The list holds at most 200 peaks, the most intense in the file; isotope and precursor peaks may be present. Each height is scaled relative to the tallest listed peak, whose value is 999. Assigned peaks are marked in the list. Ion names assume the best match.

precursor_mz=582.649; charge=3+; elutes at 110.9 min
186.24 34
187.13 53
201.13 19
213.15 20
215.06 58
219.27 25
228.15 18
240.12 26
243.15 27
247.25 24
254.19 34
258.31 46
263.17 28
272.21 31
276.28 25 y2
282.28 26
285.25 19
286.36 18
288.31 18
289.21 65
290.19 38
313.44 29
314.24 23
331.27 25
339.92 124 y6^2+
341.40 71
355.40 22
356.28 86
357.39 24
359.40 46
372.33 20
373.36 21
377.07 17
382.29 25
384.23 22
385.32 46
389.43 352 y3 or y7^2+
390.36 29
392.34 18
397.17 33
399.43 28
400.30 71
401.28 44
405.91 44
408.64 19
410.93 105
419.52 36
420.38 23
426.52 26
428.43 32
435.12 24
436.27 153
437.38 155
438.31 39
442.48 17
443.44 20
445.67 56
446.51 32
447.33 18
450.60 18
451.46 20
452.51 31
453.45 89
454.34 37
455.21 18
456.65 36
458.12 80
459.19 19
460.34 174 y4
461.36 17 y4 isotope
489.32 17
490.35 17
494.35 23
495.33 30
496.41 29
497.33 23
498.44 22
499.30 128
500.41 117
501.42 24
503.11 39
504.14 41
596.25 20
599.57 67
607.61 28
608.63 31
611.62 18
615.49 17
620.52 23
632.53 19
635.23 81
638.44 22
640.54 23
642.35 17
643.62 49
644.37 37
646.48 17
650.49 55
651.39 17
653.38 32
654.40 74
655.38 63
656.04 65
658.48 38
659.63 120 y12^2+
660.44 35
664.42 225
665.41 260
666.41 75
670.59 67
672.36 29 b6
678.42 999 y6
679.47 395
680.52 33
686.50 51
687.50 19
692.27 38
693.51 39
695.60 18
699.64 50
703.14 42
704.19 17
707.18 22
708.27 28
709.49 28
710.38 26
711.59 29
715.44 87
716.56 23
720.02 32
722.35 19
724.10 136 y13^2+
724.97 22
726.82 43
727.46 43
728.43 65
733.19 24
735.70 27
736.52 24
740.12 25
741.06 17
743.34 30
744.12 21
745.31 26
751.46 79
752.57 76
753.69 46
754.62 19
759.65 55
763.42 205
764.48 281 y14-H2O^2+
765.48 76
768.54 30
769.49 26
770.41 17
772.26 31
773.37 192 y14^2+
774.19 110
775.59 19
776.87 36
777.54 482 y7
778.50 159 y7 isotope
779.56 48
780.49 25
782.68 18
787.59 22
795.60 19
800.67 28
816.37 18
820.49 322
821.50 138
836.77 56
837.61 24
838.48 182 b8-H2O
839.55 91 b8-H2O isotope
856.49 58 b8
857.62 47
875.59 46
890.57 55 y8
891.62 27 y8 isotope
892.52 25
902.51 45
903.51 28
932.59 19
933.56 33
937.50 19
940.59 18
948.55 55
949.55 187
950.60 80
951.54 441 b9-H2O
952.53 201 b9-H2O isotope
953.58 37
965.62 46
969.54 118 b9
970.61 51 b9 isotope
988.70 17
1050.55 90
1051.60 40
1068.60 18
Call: EAVEKDPSIVFAAIEK
Confidence in the match: near certain
PTMs: none | Calculated monoisotopic mass: 1744.9247 Da | Cleavages seen: 9 of 15 | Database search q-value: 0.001 | Residues whose order the peaks leave open: E1-A2, K5-D6, P7-S8, F11-A12, A13-I14, E15-K16

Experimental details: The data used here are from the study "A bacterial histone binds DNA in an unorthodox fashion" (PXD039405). Recorded for this sample: organism: Bdellovibrio bacteriovorus; material: cells; extract: sucrose gradient top fraction (soluble cytosolic proteins); method: LTQ Orbitrap Velos, CID, 120 min stepped gradient. For digestion, trypsin was used. Fragmentation was done with CID. The fragment scans are low resolution (about ±0.5 m/z).